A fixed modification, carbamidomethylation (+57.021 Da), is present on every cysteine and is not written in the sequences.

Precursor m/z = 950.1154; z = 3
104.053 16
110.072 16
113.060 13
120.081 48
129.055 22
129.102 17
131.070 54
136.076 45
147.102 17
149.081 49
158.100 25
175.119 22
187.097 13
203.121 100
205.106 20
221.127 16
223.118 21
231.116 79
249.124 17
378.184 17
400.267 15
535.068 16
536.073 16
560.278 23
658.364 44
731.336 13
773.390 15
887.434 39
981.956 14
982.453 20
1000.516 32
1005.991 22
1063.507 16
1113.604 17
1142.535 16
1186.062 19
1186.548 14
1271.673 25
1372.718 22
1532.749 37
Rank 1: MVFTSSADGGSYICTGTLLNN(+0.98)GNSPKR [probable]
PTMs: deamidation on N21
Molecular formula: C119H190N34O43S2
Error: +2.7 ppm
Matched intensity: 57%
Backbone bonds with an ion: 12 of 26
Stretches of unproven order: M1-V2, T4-I13, G16-T17, G22-S24, P25-K26
Identified fragments:
104.053	immonium M
120.081	immonium F
136.076	immonium Y
175.119	y1
203.121	a2
221.127	int. FT-CO
231.116	b2
249.124	int. FT
378.184	b3
400.267	y3
658.364	y6
773.390	y7
887.434	y8
1000.516	y9
1113.604	y10
1271.673	y12
1372.718	y13
1532.749	y14

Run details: enzyme=trypsin. Spectra from Q Exactive, fragmentation method HCD.